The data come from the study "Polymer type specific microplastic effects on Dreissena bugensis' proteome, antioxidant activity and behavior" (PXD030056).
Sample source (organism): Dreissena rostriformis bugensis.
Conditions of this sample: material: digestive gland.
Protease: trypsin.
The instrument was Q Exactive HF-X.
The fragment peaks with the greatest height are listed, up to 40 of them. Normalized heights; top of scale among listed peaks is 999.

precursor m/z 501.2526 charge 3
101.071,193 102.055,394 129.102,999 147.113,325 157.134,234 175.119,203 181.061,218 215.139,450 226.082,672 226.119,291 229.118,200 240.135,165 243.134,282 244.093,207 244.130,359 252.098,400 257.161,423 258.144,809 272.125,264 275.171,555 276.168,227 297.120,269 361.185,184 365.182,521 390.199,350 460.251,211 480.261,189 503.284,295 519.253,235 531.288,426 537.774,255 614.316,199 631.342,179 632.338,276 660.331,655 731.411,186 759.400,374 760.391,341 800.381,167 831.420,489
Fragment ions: 101.071: imm(Q); 102.055: a1; 129.102: y1-18; 147.113: y1; 226.082: b2-18; 244.093: b2; 257.161: y2-18; 258.144: y2-17; 275.171: y2; 297.120: b3-18; 480.261: y8^2+; 537.774: y9^2+; 831.420: y7
Interpretation: ENALDKGEQLEQK
Conf.: 0.99
Calculated monoisotopic mass: 1500.7420 Da | Mass error: -4.0 ppm | Explained intensity: 42% | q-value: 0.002